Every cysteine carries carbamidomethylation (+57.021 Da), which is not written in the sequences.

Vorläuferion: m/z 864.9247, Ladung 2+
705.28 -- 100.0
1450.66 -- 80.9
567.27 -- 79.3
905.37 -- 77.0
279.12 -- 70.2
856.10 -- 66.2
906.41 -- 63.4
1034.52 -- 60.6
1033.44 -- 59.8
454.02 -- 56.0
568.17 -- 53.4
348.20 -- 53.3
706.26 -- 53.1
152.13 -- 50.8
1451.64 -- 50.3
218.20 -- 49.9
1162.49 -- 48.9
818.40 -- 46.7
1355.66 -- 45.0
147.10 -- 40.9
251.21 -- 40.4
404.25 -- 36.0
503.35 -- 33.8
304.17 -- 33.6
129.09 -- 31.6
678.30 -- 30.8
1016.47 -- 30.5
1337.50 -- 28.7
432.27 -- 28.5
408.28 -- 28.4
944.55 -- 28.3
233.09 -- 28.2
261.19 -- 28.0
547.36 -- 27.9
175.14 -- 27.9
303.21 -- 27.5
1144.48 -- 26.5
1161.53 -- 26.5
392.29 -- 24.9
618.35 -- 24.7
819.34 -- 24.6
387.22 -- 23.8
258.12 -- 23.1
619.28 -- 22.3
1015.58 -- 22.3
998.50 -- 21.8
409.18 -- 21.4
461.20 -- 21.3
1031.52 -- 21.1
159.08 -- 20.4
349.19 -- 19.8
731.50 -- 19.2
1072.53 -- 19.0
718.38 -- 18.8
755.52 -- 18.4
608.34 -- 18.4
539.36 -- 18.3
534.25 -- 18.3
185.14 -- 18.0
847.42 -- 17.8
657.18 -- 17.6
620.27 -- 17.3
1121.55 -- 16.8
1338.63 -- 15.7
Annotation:
- 129.09: y1-H2O
- 147.10: y1
- 152.13: a1
- 218.20: y2
- 251.21: a2
- 261.19: b2-H2O
- 279.12: b2
- 392.29: b3
- 432.27: y4
- 547.36: y5
- 608.34: b5
- 731.50: y7
- 755.52: b6
- 856.10: precursor-H2O++
- 998.50: b8
- 1121.55: y10
- 1337.50: y12
- 1338.63: y12 13C
- 1450.66: y13
- 1451.64: y13 13C
Sequences that fit:
  [Acetyl]-HVLTDFDQAIDVDAK (leaning)
Precursor neutral mass: 1727.835 Da

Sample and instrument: Sampled organism(s): Danio rerio. Sample details: material: extracellular vesicles. Digested with trypsin. Fragmentation by HCD; spectra measured on LTQ Orbitrap. Low-resolution MS/MS; allow 0.5 m/z on fragment masses.